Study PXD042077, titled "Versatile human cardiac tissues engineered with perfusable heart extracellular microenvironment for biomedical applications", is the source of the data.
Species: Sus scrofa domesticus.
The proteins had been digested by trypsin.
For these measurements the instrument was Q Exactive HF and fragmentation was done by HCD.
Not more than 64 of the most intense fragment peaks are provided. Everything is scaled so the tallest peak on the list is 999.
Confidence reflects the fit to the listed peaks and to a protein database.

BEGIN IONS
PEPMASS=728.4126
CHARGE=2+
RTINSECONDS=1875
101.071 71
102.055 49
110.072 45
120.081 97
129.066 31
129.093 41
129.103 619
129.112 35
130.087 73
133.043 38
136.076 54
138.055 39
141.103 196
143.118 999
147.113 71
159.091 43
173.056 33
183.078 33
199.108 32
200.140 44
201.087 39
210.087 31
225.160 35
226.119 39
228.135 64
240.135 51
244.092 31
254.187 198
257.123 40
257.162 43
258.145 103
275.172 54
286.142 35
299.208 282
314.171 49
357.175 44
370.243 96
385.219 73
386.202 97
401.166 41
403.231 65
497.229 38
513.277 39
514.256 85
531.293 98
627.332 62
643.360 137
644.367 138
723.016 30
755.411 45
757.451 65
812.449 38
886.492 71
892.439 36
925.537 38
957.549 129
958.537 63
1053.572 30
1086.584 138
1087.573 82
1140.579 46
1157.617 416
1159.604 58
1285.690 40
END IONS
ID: KQLEAQLEQIQK, probability 0.65; or KQLEAQLEIQQK, probability 0.25
Measured neutral mass: 1454.811 Da
Assigned peaks (top candidate): 147.11 [y1], 275.17 [y2], 886.49 [y7], 957.55 [y8], 1086.58 [y9], 257.16 [b2], 370.24 [b3], 129.10 [y1-H2O], 130.09 [y1-NH3], 258.15 [y2-NH3], 240.14 [b2-NH3], 101.07 [imm(Q)], 102.06 [imm(E)]